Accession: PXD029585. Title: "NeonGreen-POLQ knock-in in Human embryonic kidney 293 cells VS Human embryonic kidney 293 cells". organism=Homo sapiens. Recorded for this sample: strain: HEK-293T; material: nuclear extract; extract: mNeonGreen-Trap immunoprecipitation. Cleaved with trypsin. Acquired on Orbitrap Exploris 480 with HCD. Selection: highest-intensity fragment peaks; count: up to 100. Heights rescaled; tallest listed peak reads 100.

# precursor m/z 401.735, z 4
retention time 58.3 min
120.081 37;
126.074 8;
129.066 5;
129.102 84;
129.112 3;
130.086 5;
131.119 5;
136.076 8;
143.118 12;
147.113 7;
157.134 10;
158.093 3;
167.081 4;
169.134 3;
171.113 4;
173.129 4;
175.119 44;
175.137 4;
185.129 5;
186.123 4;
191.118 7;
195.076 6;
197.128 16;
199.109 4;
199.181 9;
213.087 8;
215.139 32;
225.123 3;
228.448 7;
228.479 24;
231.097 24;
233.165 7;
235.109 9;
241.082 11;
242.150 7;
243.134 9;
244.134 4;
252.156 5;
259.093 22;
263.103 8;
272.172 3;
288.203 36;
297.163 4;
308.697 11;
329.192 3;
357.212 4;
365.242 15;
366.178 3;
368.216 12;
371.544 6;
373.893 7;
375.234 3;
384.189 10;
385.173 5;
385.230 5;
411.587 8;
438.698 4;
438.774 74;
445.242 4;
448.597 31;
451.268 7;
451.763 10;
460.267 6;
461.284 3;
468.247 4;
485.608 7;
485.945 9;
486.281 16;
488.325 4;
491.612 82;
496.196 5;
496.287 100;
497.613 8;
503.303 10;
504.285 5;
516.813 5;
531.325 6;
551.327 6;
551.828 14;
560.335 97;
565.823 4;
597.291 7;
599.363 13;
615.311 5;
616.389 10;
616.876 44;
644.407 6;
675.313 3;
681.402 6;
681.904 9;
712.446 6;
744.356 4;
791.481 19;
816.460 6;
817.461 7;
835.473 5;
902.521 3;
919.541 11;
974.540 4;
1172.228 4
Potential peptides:
* IEEIKDFLLTARR [very high]
Molecular formula: C72H122N20O21; Bonds covered: 10 of 12; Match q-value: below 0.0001; Species: Homo sapiens; Measured neutral mass: 1602.911 Da
Peak labels: 175.119 = y1, 503.303 = y4, 252.156 = y4^2+, 616.389 = y5, 308.697 = y5^2+, 365.242 = y6^2+, 438.774 = y7^2+, 496.287 = y8^2+, 560.335 = y9^2+, 373.893 = y9^3+, 616.876 = y10^2+, 411.587 = y10^3+, 681.402 = y11^2+, 497.613 = y12^3+, 243.134 = b2, 158.093 = y1-NH3, 385.230 = y3-NH3, 486.281 = y4-NH3, 599.363 = y5-NH3, 712.446 = y6-NH3, 974.540 = y8-NH3, 551.327 = y9-H2O^2+, 225.123 = b2-H2O, 215.139 = a2, 231.097 = EE-CO internal, 235.109 = DF-CO internal, 241.082 = EE-H2O internal, 259.093 = EE internal, 263.103 = DF internal, 329.192 = TAR internal, 357.212 = IKD internal, 504.285 = IKDF internal, 120.081 = F immonium, 681.904 = y11^2+ iso1
Probably co-isolated: VAIQFLKDIR (3+), giving 171.113 = b2, 288.203 = y2, 531.325 = y4, 644.407 = y5, 791.481 = y6, 919.541 = y7